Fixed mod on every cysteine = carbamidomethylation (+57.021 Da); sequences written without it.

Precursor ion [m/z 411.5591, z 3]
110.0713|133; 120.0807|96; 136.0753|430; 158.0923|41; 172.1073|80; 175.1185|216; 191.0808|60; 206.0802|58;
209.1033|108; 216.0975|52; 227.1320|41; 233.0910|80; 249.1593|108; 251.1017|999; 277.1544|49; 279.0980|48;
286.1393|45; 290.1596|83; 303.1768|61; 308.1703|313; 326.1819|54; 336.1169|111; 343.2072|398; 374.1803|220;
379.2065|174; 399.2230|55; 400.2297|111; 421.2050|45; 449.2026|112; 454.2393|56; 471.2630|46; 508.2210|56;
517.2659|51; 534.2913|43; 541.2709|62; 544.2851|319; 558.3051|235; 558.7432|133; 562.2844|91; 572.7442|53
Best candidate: LYGDLLSQPAR
Est. probability: 0.99
Lower-ranked matches: none in contention
Modified residues: none
Calculated mass: 1231.6561 Da
Mass error: -0.5 ppm
Share of listed intensity explained: 42%
Bond coverage: 7 of 10
Protein: GST N-terminal domain-containing protein (Mp_4g23710, A0AAF6BD26)
Protein's organism: Marchantia polymorpha
Residues whose order the peaks leave open: L1-Y2, G3-D4, P9-A10
Fragment assignments:
110.0713|133 [unassigned]; 120.0807|96 [unassigned]; 136.0753|430 [imm Y]; 158.0923|41 [y1-NH3]; 172.1073|80 [y3(2+)]; 175.1185|216 [y1]; 191.0808|60 [unassigned]; 206.0802|58 [unassigned];
209.1033|108 [unassigned]; 216.0975|52 [internal SQ]; 227.1320|41 [unassigned]; 233.0910|80 [unassigned]; 249.1593|108 [a2]; 251.1017|999 [unassigned]; 277.1544|49 [b2]; 279.0980|48 [unassigned];
286.1393|45 [internal GDL]; 290.1596|83 [unassigned]; 303.1768|61 [unassigned]; 308.1703|313 [unassigned]; 326.1819|54 [y3-NH3]; 336.1169|111 [internal YGD]; 343.2072|398 [y3]; 374.1803|220 [unassigned];
379.2065|174 [unassigned]; 399.2230|55 [internal GDLL]; 400.2297|111 [unassigned]; 421.2050|45 [a4]; 449.2026|112 [b4]; 454.2393|56 [y4-NH3]; 471.2630|46 [y4]; 508.2210|56 [unassigned];
517.2659|51 [unassigned]; 534.2913|43 [a5]; 541.2709|62 [y5-NH3]; 544.2851|319 [unassigned]; 558.3051|235 [y5]; 558.7432|133 [unassigned]; 562.2844|91 [b5]; 572.7442|53 [unassigned]

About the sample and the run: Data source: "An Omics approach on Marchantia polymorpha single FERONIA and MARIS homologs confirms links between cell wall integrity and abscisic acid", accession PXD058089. In terms of species, the sample is from Marchantia polymorpha. Conditions of this sample: run type: fraction series; material: thallus with rhizoids; pooled conditions: Tak-1, Tak-2, Mpfer-1, Mpmri-1; extract: strong cation exchange fractionation; fraction: SCX fraction 7. Cleaved with trypsin. Acquisition details: instrument Q Exactive Plus, fragmentation HCD.